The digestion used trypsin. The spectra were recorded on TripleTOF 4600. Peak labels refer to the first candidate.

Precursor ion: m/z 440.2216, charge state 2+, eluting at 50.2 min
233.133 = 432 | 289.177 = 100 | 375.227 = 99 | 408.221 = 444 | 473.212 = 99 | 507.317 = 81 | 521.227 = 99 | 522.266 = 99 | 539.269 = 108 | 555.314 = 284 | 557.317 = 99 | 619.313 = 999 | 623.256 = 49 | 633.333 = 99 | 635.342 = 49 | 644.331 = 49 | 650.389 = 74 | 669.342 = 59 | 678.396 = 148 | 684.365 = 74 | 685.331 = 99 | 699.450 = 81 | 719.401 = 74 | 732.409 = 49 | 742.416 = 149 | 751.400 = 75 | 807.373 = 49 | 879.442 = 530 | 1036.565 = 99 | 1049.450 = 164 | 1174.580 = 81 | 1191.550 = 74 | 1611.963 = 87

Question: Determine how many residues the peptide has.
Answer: Length: 7 residues.

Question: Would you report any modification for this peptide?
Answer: Yes, namely oxidation on M1 and oxidation on M4.

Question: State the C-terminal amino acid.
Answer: The residue is lysine (K).

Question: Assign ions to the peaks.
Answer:
375.227 → y3+
522.266 → y4+
619.313 → y5+
732.409 → y6+
555.314 → y5-CH4SO+
233.133 → a2+
408.221 → parent-CH4SO++

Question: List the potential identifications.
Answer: M(+15.99)LPM(+15.99)LDK [high]

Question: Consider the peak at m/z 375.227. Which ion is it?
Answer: The m/z 375.227 peak is y3+, meaning the last 3 residues (LDK), charge 1+.

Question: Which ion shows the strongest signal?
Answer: At m/z 619.313: y5+, corresponding to the last 5 residues (PMLDK), charge 1+.